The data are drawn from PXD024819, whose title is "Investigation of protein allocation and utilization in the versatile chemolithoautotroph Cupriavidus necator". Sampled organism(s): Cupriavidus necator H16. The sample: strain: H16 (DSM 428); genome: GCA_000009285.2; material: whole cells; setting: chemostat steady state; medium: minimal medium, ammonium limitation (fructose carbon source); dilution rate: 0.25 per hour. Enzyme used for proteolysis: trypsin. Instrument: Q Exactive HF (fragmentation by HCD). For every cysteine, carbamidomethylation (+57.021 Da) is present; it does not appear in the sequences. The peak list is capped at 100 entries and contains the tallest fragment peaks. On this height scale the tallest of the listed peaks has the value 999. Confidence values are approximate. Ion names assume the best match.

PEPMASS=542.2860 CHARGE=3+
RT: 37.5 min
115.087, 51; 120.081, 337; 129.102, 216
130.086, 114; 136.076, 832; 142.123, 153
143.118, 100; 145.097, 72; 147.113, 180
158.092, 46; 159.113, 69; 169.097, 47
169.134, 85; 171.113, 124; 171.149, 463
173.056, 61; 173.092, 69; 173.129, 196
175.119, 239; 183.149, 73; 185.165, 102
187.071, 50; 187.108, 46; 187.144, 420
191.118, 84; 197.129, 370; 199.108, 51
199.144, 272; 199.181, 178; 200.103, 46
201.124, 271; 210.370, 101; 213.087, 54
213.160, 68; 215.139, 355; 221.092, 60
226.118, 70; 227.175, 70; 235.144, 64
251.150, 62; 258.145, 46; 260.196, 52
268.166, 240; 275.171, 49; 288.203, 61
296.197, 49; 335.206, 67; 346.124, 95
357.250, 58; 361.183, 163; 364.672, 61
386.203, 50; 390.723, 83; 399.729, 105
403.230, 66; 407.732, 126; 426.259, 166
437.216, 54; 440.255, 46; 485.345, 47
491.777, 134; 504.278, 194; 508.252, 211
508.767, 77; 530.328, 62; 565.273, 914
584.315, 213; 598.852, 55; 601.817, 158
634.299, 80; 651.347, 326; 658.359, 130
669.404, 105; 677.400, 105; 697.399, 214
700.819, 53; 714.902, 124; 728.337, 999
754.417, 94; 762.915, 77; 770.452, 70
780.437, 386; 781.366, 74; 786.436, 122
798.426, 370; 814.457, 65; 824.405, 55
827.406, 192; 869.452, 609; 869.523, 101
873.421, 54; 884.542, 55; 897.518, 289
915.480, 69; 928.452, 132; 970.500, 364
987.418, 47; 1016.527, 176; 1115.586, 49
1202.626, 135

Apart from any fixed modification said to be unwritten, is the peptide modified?
Negative.

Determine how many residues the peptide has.
14 amino acid residues.

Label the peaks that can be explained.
{"175.119": "y1", "361.183": "y3", "508.252": "y4", "565.273": "y5", "728.337": "y6", "364.672": "y6 2+", "827.406": "y7", "928.452": "y8", "584.315": "b5", "697.399": "b6", "399.729": "b7 2+", "897.518": "b8", "158.092": "y1-NH3", "191.118": "b3-H2O 2+", "780.437": "b7-H2O", "390.723": "b7-H2O 2+", "440.255": "b8-H2O 2+", "669.404": "a6", "869.523": "a8", "120.081": "imm(F)", "136.076": "imm(Y)"}

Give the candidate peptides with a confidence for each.
IREQGLTVYGFGER
Certainty: 0.99
Likely interfering peptide: ITAFFTQQK, charge 2, m/z 542.30; its peaks: y1 147.113, b2 215.139, y2 275.171, y3 403.230, y4 504.278, y5 651.347, y7 869.452, y8 970.500